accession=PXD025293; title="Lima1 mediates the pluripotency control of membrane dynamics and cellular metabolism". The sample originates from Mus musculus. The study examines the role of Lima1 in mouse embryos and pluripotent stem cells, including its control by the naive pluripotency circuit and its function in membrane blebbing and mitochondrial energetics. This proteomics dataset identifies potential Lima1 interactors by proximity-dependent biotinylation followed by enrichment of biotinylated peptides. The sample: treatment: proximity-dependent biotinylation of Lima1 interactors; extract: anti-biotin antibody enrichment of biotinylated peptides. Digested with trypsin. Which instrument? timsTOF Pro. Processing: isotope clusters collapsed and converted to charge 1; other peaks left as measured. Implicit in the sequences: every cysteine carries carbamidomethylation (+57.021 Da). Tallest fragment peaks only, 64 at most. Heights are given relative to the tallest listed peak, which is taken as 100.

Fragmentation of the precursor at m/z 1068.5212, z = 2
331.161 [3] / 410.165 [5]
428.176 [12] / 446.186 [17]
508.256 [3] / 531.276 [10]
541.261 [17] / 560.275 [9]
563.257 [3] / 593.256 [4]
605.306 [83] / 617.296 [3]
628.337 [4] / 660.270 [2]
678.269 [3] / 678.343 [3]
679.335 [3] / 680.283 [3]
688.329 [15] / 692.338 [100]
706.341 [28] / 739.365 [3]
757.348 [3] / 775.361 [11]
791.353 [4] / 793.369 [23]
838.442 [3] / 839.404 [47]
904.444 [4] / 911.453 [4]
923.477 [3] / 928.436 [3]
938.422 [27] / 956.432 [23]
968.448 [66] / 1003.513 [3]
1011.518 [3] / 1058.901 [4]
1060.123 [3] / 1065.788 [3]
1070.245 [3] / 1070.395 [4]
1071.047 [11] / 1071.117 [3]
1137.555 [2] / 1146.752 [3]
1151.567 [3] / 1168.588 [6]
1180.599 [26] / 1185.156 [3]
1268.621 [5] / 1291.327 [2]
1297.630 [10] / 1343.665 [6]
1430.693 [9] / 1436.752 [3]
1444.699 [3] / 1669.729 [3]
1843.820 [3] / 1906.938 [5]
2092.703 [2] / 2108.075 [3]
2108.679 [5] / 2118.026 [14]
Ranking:
1) SAATDIFSYLVEFSPSM[+15.9949]VR [0.99]
Modifications: oxidation on M17
Formula: C96H146N22O31S
Theoretical neutral mass: 2135.0245 Da
Intensity explained: 79%
Backbone bonds with an ion: 11 of 18
Annotation: 331.161 is b4; 428.176 is b5-H2O; 446.186 is b5; 508.256 is y4; 541.261 is b6-H2O; 605.306 is y5; 628.337 is y6-CH4SO; 678.343 is a7; 688.329 is b7-H2O; 692.338 is y6; 706.341 is b7; 775.361 is b8-H2O; 793.369 is b8; 839.404 is y7; 904.444 is y8-CH4SO; 928.436 is a9; 938.422 is b9-H2O; 956.432 is b9; 968.448 is y8; 1003.513 is y9-CH4SO; 1168.588 is b11; 1180.599 is y10; 1297.630 is b12; 1343.665 is y11; 1430.693 is y12; 1444.699 is b13; 1906.938 is y16